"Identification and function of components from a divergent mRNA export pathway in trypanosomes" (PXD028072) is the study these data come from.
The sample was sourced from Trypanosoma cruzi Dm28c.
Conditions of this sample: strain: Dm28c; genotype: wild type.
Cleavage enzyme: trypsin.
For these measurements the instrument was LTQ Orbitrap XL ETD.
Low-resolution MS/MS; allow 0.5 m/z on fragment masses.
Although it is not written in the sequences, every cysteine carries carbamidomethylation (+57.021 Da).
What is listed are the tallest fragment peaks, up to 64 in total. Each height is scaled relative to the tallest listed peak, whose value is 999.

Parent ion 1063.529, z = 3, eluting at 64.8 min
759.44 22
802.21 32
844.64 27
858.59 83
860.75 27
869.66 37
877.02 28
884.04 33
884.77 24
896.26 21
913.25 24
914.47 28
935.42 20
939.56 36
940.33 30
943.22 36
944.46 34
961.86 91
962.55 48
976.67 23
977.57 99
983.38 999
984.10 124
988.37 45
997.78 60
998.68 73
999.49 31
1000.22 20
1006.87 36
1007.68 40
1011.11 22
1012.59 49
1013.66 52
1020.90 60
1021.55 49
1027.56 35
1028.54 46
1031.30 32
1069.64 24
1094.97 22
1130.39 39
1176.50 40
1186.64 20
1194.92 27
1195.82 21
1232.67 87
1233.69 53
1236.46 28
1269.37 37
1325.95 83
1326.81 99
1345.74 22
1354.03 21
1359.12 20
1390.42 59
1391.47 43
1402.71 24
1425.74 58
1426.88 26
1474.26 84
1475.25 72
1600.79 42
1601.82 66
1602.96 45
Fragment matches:
759.44  y_7
858.59  y_8
1012.59  y_10
1069.64  y_11
1232.67  y_12
1345.74  y_13
1402.71  y_14
1600.79  y_16
869.66  y_17^2
943.22  y_18^2
1325.95  y_24^2
1390.42  y_25^2
1425.74  y_26^2
1474.26  y_27^2
983.38  y_27^3
1176.50  b_11
977.57  y_27-H2O^3 or y_27-NH3^3
1233.69  y_12 13C
Leading candidate: AGLPAEDM[Oxidation]EFVQFHPTGIYGPGVLITEGAR
Probability: 99%
Competing matches: nothing close
From protein: Succinate dehydrogenase [ubiquinone] flavoprotein subunit, mitochondrial (TCDM_06962, V5BFJ9)
Position in protein: 244-273